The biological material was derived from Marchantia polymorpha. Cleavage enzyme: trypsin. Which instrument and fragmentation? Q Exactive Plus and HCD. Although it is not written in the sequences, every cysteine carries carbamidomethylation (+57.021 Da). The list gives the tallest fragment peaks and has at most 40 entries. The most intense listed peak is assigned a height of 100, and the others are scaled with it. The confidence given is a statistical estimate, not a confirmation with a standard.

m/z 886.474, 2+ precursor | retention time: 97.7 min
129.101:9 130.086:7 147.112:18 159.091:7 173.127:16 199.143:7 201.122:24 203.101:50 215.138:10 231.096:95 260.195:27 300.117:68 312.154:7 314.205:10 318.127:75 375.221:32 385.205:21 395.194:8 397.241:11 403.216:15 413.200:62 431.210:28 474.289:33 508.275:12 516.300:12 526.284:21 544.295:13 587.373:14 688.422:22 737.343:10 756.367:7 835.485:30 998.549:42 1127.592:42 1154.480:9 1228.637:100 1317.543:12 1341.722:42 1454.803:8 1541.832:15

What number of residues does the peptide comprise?
Number of residues: 15.

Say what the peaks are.
y1 +K	147.112
y2 +L	260.195
y3 +D	375.221
y4 +V	474.289
y5 +I	587.373
y6 +T	688.422
y7 +F	835.485
y8 +Y	998.549
y9 +E	1127.592
y10 +T	1228.637
y11 +L	1341.722
y12 +L	1454.803
y13 +S	1541.832
b2 +TE	231.096
b3 +S	318.127
b4 +L	431.210
b5 +L	544.295
y1-H2O	129.101
y1-NH3	130.086
b3-H2O	300.117
b4-H2O	413.200
b5-H2O	526.284
b7-H2O	756.367
a2	203.101
a4	403.216
a5	516.300
internal SL-CO	173.127
internal SL	201.122
internal LT	215.138
internal SLL	314.205

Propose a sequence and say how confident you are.
TESLLTEYFTIVDLK (prob. 0.99)

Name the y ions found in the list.
y1, y2, y3, y4, y5, y6, y7, y8, y9, y10, y11, y12 and y13.